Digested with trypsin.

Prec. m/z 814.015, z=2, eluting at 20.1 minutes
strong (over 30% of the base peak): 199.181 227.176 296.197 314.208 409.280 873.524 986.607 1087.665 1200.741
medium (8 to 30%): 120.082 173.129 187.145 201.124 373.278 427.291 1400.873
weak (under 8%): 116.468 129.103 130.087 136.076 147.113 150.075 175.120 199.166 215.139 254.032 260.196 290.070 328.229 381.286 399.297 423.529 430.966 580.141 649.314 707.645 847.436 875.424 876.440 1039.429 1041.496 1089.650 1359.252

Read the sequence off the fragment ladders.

The precursor ion at m/z 814.015 carries charge 2+, so its neutral mass is 1626.015 Da.

The y ladder begins at 19.018 (water plus a proton) and is read from the C-terminus:
y1 147.113: +128.095 = K
y2 260.196: +113.083 = L/I
y3 373.278: +113.082 = L/I
y? 873.524: +500.246 = a gap (residues unknown)
y? 986.607: +113.083 = L/I
y? 1087.665: +101.058 = T
y? 1200.741: +113.076 = L/I
Spacing between the final y ion and MH+: 426.28 = a gap (residues unknown)

b ions, from the N-terminus, starting at a proton (1.007):
b2 227.176: +226.169 = perhaps L/I + L/I
b3 314.208: +87.032 = S
b4 427.291: +113.083 = L/I

Sequence with mass gaps: {226.169}SLLTL{500.246}LLK. Read L as L or I.

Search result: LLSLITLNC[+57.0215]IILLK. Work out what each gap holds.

Gap 226.169 -> LL (226.168)
Gap 500.246 -> NC[+57.0215]II (500.242)
Peptide mass: 1626.015 Da (calculated).

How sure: high
Fragment annotation: {"129.103": "y1-H2O", "130.087": "y1-NH3", "147.113": "y1", "173.129": "int(LS-CO)", "187.145": "int(IT-CO)", "199.181": "a2", "201.124": "int(LS)", "215.139": "int(IT)", "227.176": "b2", "260.196": "y2", "296.197": "b3-H2O", "314.208": "b3", "373.278": "y3", "399.297": "a4", "409.280": "b4-H2O", "427.291": "b4", "873.524": "y7", "986.607": "y8", "1087.665": "y9", "1200.741": "y10"}